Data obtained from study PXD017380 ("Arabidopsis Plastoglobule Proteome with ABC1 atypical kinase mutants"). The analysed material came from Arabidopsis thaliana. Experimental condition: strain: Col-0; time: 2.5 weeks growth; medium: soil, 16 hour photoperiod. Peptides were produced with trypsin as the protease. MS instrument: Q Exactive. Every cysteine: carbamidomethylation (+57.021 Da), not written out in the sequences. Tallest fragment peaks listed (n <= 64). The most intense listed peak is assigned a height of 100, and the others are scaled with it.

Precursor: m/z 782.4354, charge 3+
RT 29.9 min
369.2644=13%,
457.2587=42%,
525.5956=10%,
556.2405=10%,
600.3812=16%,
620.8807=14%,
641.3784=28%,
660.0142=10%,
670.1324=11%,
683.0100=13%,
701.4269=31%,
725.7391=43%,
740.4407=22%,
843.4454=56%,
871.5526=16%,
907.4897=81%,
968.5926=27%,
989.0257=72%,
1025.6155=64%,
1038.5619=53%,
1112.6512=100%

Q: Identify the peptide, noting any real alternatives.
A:
1. AVVVYKTDDNKSGPGLTAAVIAR [0.99]

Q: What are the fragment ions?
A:
ion	m/z
y6	600.3812
y13^2	620.8807
y7	701.4269
y17^2	843.4454
y9	871.5526
y18^2	907.4897
y10	968.5926
y19^2	989.0257
y11	1025.6155
y20^2	1038.5619
y12	1112.6512

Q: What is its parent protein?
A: Copper chaperone for superoxide dismutase, chloroplastic/cytosolic (CCS, Q9LD47), residues 266 to 288 (other genes whose proteins hold it: 4).